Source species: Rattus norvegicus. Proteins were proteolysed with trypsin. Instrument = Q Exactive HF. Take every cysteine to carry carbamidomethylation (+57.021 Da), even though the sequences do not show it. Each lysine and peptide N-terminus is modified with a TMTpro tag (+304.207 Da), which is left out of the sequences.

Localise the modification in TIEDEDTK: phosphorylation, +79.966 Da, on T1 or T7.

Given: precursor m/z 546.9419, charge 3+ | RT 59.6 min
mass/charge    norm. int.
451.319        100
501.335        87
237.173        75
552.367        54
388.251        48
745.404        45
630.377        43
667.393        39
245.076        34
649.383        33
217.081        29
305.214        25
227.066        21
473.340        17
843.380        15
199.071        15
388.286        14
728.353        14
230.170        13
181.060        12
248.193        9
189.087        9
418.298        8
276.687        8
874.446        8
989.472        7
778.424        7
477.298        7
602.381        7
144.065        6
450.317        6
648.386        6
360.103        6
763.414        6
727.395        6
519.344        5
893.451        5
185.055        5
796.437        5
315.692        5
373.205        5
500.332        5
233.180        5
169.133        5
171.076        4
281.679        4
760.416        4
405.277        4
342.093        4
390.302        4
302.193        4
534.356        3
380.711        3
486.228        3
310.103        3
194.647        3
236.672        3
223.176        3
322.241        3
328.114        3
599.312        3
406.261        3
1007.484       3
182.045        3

The modification is assigned to T1: T[+79.9663]IEDEDTK. On the basis of y2 at 552.367, y3 at 667.393 and b4 at 843.380, the site that fits is T1, not T7.

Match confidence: 99%
Assignments: 451.319: y1 | 552.367: y2 | 276.687: y2++ | 667.393: y3 | 796.437: y4 | 486.228: b1 | 599.312: b2 | 728.353: b3 | 843.380: b4 | 534.356: y2-H2O | 649.383: y3-H2O | 778.424: y4-H2O | 893.451: y5-H2O | 501.335: b2-H3PO4 | 630.377: b3-H3PO4 | 745.404: b4-H3PO4 | 874.446: b5-H3PO4 | 989.472: b6-H3PO4 | 189.087: int(DT-CO) | 199.071: int(DT-H2O) | 217.081: int(DT) | 227.066: int(ED-H2O) | 245.076: int(ED) | 342.093: int(DED-H2O) | 360.103: int(DED) | 305.214: cleaved tag